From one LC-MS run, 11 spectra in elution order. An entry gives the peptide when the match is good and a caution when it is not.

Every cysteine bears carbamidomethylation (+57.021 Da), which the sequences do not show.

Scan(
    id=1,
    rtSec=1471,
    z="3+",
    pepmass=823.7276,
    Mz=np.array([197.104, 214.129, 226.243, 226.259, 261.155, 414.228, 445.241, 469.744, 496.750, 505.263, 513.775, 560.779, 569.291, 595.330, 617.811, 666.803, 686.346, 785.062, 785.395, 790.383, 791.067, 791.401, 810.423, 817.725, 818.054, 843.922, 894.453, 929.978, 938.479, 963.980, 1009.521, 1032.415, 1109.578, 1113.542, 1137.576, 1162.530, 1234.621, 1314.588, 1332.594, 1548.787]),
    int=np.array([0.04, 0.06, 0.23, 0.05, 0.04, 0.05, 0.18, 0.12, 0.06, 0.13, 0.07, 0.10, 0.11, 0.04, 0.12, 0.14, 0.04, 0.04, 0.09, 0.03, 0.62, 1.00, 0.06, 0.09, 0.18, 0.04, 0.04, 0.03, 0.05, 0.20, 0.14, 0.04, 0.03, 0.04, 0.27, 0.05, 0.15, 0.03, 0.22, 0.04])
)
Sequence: GRPVGQTNQAQPSVQHTAS(+79.97)PSNK, good, 90%; alternatively GRPVGQTNQAQPSVQHT(+79.97)ASPSNK, speculative, 10%
Same sequence; the site is what is uncertain.
Peak identities (top candidate):
y2 +NK	261.155
y4 +PS	445.241
y12	1332.594
y12^2+	666.803
b2 +GR	214.129
b6	595.330
b8 +TN	810.423
b9 +Q	938.479
b9^2+	469.744
b10 +A	1009.521
b10^2+	505.263
b11 +Q	1137.576
b11^2+	569.291
b12 +P	1234.621
b12^2+	617.811
b15 +SVQ	1548.787
y7-H3PO4	686.346
y9-NH3	1032.415
y12-H2O	1314.588
b2-NH3	197.104
b10-NH3^2+	496.750
b11-NH3^2+	560.779
b19-H3PO4^2+	963.980
a11	1109.578
prec-H3PO4^3+	791.067
prec-H2O^3+	817.725
prec-NH3^3+	818.054
prec-H3PO4^3+ isotope	791.401

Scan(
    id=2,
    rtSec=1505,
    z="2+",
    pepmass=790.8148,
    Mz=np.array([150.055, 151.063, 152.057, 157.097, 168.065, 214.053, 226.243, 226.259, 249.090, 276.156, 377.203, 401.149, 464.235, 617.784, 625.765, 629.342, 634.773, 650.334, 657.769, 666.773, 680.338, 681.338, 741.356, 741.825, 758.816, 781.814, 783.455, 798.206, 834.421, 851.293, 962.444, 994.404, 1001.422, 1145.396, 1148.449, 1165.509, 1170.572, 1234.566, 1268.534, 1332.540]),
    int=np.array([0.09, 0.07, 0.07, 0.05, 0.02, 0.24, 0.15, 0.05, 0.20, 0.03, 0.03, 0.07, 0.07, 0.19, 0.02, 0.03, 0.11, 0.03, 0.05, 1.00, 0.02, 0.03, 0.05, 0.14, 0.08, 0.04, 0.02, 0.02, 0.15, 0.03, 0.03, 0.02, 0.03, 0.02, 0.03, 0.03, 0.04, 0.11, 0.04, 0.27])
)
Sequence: TM(+15.99)PSM(+15.99)S(+79.97)PSSVSTEK, firm, 99%
Peak identities:
y2 +EK	276.156
y3 +T	377.203
y4 +S	464.235
y6 +SV	650.334
y8 +PS	834.421
y9 +S(+79.97)	1001.422
y10 +M(+15.99)	1148.449
y12 +PS	1332.540
y12^2+	666.773
b2 +TM(+15.99)	249.090
y12-H3PO4	1234.566
y12-CH4SO	1268.534
y12-H3PO4^2+	617.784
y12-CH4SO^2+	634.773
y12-H2O^2+	657.769
prec-H3PO4^2+	741.825
prec-CH4SO^2+	758.816
prec-H2O^2+	781.814

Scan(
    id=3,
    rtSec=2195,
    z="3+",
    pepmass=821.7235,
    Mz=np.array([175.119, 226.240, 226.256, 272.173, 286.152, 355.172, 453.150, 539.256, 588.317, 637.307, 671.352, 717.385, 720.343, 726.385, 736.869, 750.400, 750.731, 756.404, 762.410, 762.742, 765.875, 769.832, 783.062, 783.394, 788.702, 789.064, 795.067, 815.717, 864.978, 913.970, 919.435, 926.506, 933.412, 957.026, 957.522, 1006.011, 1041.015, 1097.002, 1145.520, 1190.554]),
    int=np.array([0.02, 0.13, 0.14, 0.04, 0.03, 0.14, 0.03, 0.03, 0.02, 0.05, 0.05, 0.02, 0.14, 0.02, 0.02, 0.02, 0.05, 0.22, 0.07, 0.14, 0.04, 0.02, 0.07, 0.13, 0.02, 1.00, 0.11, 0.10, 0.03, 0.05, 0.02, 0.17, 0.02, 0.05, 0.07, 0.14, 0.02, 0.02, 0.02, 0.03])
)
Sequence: RES(+79.97)PSPAKPSRPS(+79.97)PSQQTIPR, good, 90%
Peak identities:
y1 +R	175.119
y2 +P	272.173
y8	926.506
y10 +PS(+79.97)	1190.554
y13^2+ +PSR	765.875
y16^2+ +PAK	913.970
y18^2+ +PS	1006.011
b2 +RE	286.152
b3 +S(+79.97)	453.150
b8	933.412
b11^2+ +PSR	637.307
y16-H3PO4^2+	864.978
y18-H3PO4^2+	957.026
y20-NH3^2+	1145.520
b3-H3PO4	355.172
b5-H3PO4	539.256
b11-H3PO4^2+	588.317
b13-H3PO4^2+	720.343
prec-H3PO4^3+	789.064
prec-H2O^3+	815.717
y18-H3PO4^2+ isotope	957.522

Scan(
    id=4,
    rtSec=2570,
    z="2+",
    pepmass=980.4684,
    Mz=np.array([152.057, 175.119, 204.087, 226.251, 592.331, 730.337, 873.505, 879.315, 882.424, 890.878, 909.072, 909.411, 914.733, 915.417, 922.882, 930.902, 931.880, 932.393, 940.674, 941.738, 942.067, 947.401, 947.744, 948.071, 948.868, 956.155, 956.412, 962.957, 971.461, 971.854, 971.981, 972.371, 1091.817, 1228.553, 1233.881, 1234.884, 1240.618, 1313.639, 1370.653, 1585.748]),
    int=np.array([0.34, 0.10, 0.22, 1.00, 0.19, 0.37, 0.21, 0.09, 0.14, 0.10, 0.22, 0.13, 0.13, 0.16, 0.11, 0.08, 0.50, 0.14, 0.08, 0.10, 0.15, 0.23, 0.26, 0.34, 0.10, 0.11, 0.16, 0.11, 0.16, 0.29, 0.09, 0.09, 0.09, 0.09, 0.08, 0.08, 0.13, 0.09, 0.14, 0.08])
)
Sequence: TTATNTGGTTT(+79.97)PAITTTAAK, tentative, 55%; alternatively TTATNTGGTT(+79.97)TPAITTTAAK, speculative, 20%; alternatively TTATNTGGT(+79.97)TTPAITTTAAK, speculative, 10%
Same sequence; the site is what is uncertain.
Peak identities (top candidate):
y6	592.331
y9 +PAI	873.505
y13	1313.639
y14 +G	1370.653
y16 +NT	1585.748
prec-H2O^2+	971.461

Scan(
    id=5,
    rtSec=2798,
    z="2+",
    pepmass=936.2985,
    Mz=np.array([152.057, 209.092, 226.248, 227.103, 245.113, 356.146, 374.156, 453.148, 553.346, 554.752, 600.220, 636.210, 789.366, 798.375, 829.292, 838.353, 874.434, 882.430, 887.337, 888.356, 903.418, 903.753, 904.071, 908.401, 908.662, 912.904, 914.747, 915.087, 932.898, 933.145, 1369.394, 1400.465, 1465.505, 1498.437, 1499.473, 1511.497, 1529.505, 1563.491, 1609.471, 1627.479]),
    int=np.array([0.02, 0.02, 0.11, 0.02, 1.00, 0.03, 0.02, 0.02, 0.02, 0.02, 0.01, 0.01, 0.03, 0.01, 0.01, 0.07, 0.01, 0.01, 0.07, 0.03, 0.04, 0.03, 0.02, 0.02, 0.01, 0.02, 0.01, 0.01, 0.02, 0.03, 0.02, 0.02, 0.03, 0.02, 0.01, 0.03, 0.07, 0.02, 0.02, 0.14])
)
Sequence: M(+15.99)ASM(+15.99)FGGDT(+79.97)DDEEEPE, good, 90%
Peak identities:
y2 +PE	245.113
y3 +E	374.156
b4	453.148
b5 +F	600.220
b8 +GGD	829.292
b12	1369.394
b13 +E	1498.437
b14 +E	1627.479
y2-H2O	227.103
y3-H2O	356.146
b13-H3PO4	1400.465
b14-H3PO4	1529.505
b14-CH4SO	1563.491
b14-H2O	1609.471

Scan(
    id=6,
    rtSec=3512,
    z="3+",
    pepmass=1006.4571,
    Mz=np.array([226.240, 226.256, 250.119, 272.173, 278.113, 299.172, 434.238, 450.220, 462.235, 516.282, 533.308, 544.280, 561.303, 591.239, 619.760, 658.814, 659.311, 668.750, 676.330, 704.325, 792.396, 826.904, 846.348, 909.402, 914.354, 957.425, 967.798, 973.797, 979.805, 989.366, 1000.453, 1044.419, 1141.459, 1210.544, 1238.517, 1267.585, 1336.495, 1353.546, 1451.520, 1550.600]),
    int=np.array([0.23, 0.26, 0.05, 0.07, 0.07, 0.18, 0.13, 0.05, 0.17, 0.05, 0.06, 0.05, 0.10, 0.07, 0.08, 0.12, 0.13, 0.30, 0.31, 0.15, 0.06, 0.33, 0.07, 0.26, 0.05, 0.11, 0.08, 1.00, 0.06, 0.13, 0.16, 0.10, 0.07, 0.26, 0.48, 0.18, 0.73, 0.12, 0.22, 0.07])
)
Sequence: SSESRPGPSTSSRPGLS(+79.97)PSSSIGSMASSEK, tentative, 60%; alternatively other, tentative, 40%
Peak identities:
y4	450.220
y13	1267.585
b13^2+	658.814
b16^2+ +PGL	792.396
b17-H3PO4^2+	826.904
prec-H3PO4^3+	973.797
prec-H2O^3+	1000.453
b13^2+ isotope	659.311

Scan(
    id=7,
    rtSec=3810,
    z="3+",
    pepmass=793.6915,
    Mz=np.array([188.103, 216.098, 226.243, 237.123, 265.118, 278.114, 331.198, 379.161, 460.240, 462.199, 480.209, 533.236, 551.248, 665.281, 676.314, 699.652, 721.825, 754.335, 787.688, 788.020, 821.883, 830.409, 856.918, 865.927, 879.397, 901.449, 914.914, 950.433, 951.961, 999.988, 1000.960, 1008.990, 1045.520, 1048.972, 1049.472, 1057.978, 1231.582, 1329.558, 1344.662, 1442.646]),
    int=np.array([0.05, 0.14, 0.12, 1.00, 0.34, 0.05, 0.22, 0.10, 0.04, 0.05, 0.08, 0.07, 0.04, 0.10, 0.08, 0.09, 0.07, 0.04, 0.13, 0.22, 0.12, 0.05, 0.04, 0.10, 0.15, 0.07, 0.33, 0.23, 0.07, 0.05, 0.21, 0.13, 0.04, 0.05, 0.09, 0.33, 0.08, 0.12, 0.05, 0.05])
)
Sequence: TYNTAADSLLGETS(+79.97)AKSEEPSK, fair, 70%; alternatively TYNTAADSLLGET(+79.97)SAKSEEPSK, speculative, 25%
Same sequence; the site is what is uncertain.
Peak identities (top candidate):
y3 +PSK	331.198
y4 +E	460.240
y6 +SE	676.314
y12	1329.558
y12^2+	665.281
y13 +L	1442.646
y13^2+	721.825
y15^2+ +SL	821.883
y16^2+ +D	879.397
y17^2+ +A	914.914
y18^2+ +A	950.433
y19^2+ +T	1000.960
y20^2+ +N	1057.978
b2 +TY	265.118
b3 +N	379.161
b4 +T	480.209
b5 +A	551.248
y10-H3PO4	1045.520
y12-H3PO4	1231.582
y13-H3PO4	1344.662
y16-H3PO4^2+	830.409
y17-H3PO4^2+	865.927
y18-H3PO4^2+	901.449
y19-H3PO4^2+	951.961
y20-H3PO4^2+	1008.990
y20-H2O^2+	1048.972
y20-NH3^2+	1049.472
b4-H2O	462.199
b5-H2O	533.236
a2	237.123
prec-H2O^3+	787.688
prec-NH3^3+	788.020
internal-NT-CO	188.103
internal-NT	216.098
internal-YN	278.114

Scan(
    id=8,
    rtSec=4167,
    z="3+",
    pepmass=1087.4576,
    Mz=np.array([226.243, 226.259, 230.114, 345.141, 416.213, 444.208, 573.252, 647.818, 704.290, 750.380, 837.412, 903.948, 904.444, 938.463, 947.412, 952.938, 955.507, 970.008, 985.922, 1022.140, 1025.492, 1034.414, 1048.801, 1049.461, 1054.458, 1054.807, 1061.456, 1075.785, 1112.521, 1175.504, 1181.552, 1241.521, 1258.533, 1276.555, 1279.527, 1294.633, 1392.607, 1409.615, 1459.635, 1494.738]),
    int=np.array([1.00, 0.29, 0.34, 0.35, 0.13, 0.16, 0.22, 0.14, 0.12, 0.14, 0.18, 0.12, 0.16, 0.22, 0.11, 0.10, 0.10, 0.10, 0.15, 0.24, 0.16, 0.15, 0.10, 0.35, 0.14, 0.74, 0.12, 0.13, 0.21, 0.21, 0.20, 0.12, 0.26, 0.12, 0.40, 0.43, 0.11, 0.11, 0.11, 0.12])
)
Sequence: TQDVEMKDNNT(+79.97)PSQSIIS(+79.97)SSTSTM(+15.99)QNLK, fair, 80%; alternatively TQDVEMKDNNTPS(+79.97)QSIIS(+79.97)SSTSTM(+15.99)QNLK, speculative, 10%; alternatively other, speculative, 10%
Same sequence; the site is what is uncertain.
Peak identities (top candidate):
y6	750.380
y7 +S	837.412
y8 +T	938.463
y9 +S	1025.492
y10 +S	1112.521
y11 +S(+79.97)	1279.527
y12 +I	1392.607
y17^2+	952.938
b2 +TQ	230.114
b3 +D	345.141
b4 +V	444.208
b5 +E	573.252
b6 +M	704.290
b8 +KD	947.412
b9 +N	1061.456
b10 +N	1175.504
y11-H3PO4	1181.552
y12-H3PO4	1294.633
y12-H3PO4^2+	647.818
y14-H3PO4	1494.738
y17-H3PO4^2+	903.948
b11-H3PO4	1258.533
a4	416.213
prec-H3PO4^3+	1054.807
y17-H3PO4^2+ isotope	904.444

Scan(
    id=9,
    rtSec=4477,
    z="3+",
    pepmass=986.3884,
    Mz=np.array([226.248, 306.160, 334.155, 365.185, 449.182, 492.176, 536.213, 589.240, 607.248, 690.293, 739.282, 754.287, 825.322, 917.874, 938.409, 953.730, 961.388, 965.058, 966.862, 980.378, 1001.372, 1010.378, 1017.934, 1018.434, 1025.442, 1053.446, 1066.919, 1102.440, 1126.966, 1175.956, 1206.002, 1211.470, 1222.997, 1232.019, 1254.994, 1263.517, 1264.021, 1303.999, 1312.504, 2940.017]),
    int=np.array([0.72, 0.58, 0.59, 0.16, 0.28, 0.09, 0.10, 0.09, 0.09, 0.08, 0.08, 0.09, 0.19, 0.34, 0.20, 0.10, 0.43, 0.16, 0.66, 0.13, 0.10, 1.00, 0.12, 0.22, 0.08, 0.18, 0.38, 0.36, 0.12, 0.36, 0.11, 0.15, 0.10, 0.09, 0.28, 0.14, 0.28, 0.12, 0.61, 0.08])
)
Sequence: FWDSAM(+15.99)ALSPNEDGDETRS(+79.97)EEESMK, tentative, 60%; alternatively FWDSAM(+15.99)ALSPNEDGDET(+79.97)RSEEESMK, speculative, 25%; alternatively other, speculative, 15%
Same sequence; the site is what is uncertain.
Peak identities (top candidate):
y3 +SMK	365.185
y12^2+	739.282
y16^2+	966.862
y17^2+ +S	1010.378
y18^2+ +L	1066.919
y19^2+ +A	1102.440
y20^2+ +M(+15.99)	1175.956
y21^2+ +A	1211.470
y22^2+ +S	1254.994
y23^2+ +D	1312.504
b2 +FW	334.155
b3 +D	449.182
b4 +S	536.213
b5 +A	607.248
b6 +M(+15.99)	754.287
b7 +A	825.322
b8 +L	938.409
b9 +S	1025.442
y12-H3PO4^2+	690.293
y16-H3PO4^2+	917.874
y17-H3PO4^2+	961.388
y17-H2O^2+	1001.372
y18-H3PO4^2+	1017.934
y19-H3PO4^2+	1053.446
y20-H3PO4^2+	1126.966
y22-H3PO4^2+	1206.002
y22-CH4SO^2+	1222.997
y23-H3PO4^2+	1263.517
y23-NH3^2+	1303.999
b5-H2O	589.240
a2	306.160
prec-H3PO4^3+	953.730
prec-CH4SO^3+	965.058
prec-H2O^3+	980.378
y18-H3PO4^2+ isotope	1018.434
y23-H3PO4^2+ isotope	1264.021

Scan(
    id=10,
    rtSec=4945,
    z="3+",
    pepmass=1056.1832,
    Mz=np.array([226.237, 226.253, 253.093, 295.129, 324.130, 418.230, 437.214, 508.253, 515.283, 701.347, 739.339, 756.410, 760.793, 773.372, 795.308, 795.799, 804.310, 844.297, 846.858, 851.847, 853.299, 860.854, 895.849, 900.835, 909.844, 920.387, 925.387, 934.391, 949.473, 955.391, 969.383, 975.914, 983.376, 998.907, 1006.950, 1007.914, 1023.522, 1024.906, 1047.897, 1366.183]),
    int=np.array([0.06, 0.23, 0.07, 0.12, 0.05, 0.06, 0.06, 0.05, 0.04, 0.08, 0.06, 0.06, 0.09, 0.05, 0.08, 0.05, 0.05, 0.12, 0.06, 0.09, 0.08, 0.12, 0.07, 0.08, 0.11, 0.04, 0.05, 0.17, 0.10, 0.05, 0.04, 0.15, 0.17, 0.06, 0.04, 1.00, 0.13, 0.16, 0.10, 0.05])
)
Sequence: HDAIASGSPLPVQASGS(+79.97)PLSVQASKPADSSPK, tentative, 60%; alternatively HDAIASGSPLPVQAS(+79.97)GSPLSVQASKPADSSPK, speculative, 15%; alternatively HDAIASGSPLPVQASGSPLSVQAS(+79.97)KPADSSPK, speculative, 5%; alternatively other, speculative, 20%
Same sequence; the site is what is uncertain.
Peak identities (top candidate):
y4	418.230
y7 +PAD	701.347
y15^2+	756.410
b2 +HD	253.093
b3 +A	324.130
b4 +I	437.214
b5 +A	508.253
b8 +SGS	739.339
b10 +PL	949.473
prec-H3PO4^3+	1023.522

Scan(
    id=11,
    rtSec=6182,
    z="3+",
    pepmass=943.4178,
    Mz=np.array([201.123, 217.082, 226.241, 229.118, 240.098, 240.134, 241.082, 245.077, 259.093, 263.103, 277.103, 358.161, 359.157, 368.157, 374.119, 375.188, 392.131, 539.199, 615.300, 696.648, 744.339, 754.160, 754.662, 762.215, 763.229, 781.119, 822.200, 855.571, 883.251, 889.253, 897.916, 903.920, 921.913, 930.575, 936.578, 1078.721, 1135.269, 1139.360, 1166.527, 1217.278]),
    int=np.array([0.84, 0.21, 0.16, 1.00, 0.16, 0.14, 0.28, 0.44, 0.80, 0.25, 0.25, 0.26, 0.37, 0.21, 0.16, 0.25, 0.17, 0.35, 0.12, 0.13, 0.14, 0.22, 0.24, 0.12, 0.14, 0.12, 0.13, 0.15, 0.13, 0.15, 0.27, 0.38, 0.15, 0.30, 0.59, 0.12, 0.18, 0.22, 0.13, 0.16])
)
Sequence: (-17.03)-QQQENNNDLDSFFNSVSRPSS(+79.97)VPR, speculative, 20%; alternatively (-17.03)-QQQENNNDLDSFFNSVS(+79.97)RPSSVPR, speculative, 10%; alternatively (-17.03)-QQQENNNDLDSFFNS(+79.97)VSRPSSVPR, speculative, 10%; alternatively (-17.03)-QQQENNNDLDSFFNSVSRPS(+79.97)SVPR, speculative, 10%; alternatively other, tentative, 50%
Same sequence; the site is what is uncertain.
Peak identities (top candidate):
y20^2+	1166.527
b2 +(-17.03)-QQ	240.098
b3 +Q	368.157

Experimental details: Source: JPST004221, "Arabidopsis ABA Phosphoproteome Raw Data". Taxonomy: Arabidopsis thaliana. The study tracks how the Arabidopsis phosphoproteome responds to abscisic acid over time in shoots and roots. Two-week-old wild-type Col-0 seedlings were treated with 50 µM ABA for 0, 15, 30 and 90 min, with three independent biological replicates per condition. Sample details: strain: Col-0; genotype: wild type; material: root; treatment: abscisic acid (ABA); dose: 50 µM; time: 0 min; extract: phosphopeptide enrichment (HAMMOC). Enzyme used for proteolysis: trypsin. Measured on Q Exactive (HCD).